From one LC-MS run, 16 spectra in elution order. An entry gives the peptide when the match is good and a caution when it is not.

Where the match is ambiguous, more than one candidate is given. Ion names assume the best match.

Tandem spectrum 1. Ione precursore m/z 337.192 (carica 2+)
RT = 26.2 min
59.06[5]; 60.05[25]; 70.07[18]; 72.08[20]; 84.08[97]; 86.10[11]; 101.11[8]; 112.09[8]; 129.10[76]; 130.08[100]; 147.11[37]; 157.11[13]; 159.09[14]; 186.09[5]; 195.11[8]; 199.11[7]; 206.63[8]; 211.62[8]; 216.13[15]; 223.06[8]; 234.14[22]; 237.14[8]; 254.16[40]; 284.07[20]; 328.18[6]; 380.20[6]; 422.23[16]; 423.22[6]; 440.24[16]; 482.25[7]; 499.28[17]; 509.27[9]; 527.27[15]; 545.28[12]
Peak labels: nothing assigned
Best hit: no reliable match

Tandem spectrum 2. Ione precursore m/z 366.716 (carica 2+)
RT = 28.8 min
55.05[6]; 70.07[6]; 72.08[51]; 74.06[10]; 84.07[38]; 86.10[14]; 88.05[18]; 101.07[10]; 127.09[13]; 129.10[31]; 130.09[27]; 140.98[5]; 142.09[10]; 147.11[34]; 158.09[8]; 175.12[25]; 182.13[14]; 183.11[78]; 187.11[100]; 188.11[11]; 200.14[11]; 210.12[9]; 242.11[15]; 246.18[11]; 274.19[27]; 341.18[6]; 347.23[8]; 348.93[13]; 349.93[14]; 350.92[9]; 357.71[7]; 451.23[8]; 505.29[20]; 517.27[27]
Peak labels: nothing assigned
Best hit: no reliable match

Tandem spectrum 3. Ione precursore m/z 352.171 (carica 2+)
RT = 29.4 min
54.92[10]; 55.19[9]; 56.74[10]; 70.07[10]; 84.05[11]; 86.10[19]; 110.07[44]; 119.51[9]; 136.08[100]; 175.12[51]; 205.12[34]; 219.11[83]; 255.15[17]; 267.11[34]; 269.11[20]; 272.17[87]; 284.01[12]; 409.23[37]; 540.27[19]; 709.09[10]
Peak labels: nothing assigned
Best hit: unassigned

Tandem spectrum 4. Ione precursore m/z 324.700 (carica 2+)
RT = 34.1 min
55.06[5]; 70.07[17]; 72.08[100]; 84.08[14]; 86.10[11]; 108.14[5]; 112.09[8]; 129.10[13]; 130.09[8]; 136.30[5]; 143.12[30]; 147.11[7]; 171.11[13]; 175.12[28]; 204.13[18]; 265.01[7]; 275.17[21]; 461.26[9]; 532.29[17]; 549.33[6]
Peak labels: nothing assigned
Best hit: not identified

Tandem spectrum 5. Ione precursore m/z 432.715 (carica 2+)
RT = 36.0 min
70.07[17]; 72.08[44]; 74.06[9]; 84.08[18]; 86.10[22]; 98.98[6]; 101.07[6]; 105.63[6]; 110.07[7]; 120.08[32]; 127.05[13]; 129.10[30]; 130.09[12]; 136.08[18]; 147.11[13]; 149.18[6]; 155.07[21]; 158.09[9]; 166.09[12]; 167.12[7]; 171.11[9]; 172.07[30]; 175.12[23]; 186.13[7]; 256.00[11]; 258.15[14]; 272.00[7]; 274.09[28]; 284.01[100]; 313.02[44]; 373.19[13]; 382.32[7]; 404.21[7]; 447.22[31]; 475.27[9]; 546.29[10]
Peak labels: 72.08: immonium V, 84.08: immonium K-NH3, 120.08: immonium F, 129.10: y_1-H2O, 130.09: y_1-NH3, 147.11: y_1, 172.07: b_2, 258.15: y_2-H2O, 404.21: y_7++, 447.22: y_4, 546.29: y_5
Best hit: GNFVGNEK
Confidence in the match: fairly confident
Cleavages seen: 5 of 7; Residues the ladder does not order: G5-E7

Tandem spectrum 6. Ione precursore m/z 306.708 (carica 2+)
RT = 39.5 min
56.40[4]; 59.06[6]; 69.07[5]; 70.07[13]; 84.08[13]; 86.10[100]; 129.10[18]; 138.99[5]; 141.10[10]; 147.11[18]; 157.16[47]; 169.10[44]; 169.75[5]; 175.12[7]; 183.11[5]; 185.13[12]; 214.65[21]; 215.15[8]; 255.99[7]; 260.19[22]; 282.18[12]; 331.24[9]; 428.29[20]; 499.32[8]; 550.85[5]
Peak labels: nothing assigned
Best hit: no confident match

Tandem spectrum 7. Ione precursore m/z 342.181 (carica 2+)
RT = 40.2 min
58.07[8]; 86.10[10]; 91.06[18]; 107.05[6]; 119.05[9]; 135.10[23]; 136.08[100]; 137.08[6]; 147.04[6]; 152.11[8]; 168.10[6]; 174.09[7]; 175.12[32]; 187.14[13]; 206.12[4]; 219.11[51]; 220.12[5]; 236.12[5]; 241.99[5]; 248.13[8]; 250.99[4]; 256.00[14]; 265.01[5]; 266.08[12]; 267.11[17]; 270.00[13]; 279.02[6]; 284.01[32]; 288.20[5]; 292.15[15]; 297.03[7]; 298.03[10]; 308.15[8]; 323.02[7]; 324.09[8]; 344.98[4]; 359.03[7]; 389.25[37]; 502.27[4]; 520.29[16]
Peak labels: nothing assigned
Best hit: no confident match

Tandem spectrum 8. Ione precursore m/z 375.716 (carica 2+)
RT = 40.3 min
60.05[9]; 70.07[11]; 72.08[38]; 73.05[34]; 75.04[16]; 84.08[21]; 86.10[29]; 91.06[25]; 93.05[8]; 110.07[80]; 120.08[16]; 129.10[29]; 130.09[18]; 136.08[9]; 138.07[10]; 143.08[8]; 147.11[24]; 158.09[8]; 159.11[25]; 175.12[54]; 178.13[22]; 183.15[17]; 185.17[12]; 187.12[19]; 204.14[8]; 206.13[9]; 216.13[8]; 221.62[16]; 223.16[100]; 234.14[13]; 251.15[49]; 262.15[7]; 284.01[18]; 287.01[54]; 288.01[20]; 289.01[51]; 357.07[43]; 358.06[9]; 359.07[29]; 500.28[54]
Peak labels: nothing assigned
Best hit: none found

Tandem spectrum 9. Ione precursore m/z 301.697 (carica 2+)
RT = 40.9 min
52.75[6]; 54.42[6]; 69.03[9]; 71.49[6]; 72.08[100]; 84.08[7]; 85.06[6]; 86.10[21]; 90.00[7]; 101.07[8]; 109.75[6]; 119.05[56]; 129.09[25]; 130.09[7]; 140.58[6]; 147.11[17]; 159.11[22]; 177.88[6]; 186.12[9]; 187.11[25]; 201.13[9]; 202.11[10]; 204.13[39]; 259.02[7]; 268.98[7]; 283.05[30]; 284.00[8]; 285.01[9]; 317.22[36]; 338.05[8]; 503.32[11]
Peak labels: nothing assigned
Best hit: unidentified

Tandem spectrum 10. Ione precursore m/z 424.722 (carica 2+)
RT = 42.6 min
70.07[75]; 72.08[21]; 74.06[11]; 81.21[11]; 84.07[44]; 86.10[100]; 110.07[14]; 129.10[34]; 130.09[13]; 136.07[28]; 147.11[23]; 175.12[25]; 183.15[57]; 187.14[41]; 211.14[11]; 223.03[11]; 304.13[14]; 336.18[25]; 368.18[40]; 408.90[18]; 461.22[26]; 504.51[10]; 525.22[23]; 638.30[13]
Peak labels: 70.07: immonium P, 86.10: immonium L/I, 129.10: y_1-H2O, 130.09: y_1-NH3, 147.11: y_1, 183.15: a_2, 211.14: b_2, 336.18: y_6-CH4SO++, 368.18: y_6++, 461.22: y_4-CH4SO, 525.22: y_4, 638.30: y_5
Best hit: LPIC[Carbamidomethyl]M[Oxidation]AK
Confidence in the match: fairly confident
Cleavages seen: 4 of 6; Residues the ladder does not order: C4-A6

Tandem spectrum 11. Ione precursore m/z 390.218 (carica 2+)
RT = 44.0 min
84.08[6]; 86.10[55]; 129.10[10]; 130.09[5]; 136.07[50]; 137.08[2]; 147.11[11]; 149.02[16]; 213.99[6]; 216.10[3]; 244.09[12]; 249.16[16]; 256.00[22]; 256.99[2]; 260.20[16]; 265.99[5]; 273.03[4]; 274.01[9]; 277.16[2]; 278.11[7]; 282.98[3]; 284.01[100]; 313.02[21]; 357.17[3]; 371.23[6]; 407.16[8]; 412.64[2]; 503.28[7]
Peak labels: nothing assigned
Best hit: no reliable match

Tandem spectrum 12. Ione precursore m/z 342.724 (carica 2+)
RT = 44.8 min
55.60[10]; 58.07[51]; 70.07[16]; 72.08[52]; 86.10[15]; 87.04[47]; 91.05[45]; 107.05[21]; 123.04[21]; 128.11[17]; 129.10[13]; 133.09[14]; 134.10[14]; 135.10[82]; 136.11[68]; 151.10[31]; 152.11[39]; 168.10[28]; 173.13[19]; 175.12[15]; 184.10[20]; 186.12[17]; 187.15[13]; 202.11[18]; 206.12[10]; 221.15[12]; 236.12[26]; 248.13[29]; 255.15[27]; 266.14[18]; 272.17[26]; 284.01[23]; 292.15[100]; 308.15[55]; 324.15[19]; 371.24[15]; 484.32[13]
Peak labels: nothing assigned
Best hit: unassigned

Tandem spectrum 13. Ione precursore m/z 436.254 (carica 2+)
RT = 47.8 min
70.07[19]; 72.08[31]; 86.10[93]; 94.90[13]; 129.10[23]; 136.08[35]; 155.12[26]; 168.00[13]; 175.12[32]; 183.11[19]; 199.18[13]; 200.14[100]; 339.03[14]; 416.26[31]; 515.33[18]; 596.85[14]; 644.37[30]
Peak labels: 72.08: immonium V, 86.10: immonium L/I, 175.12: y_1, 200.14: a_2, 416.26: y_3, 515.33: y_4, 644.37: y_5
Best hit: NLEVIQR
Confidence in the match: leaning

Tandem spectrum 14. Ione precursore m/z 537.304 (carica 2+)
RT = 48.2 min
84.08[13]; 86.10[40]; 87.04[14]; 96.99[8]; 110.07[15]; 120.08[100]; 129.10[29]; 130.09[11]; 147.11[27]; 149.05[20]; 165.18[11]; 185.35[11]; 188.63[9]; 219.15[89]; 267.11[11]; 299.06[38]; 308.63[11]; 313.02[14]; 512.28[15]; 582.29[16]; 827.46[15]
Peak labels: nothing assigned
Best hit: no peptide assigned

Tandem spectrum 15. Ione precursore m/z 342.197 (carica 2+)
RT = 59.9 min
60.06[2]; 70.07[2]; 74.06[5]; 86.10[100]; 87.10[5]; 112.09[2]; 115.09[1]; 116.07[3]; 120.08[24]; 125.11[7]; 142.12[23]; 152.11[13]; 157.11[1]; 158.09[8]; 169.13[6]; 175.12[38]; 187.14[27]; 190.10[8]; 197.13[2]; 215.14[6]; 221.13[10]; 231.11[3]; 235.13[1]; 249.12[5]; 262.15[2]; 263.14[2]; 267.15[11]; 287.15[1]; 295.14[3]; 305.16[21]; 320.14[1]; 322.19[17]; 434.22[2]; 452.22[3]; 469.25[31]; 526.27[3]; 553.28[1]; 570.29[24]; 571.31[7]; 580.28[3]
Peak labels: nothing assigned
Best hit: no reliable match

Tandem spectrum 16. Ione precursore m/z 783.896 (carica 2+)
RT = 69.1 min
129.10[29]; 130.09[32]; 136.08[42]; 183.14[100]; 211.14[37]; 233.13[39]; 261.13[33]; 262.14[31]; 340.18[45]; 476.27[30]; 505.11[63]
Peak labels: 129.10: y_1-H2O, 130.09: y_1-NH3, 262.14: y_2
Best hit: KSGKFLADM[Oxidation]PDVDK
Confidence in the match: tentative

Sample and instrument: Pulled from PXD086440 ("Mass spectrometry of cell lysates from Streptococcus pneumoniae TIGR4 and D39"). Species in the dataset: Streptococcus pneumoniae TIGR4 and Streptococcus pneumoniae D39. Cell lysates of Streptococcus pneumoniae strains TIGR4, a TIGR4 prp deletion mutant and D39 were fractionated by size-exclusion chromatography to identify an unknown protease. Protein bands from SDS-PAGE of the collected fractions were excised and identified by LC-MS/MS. Digestion enzyme: trypsin. Recorded on Q Exactive HF.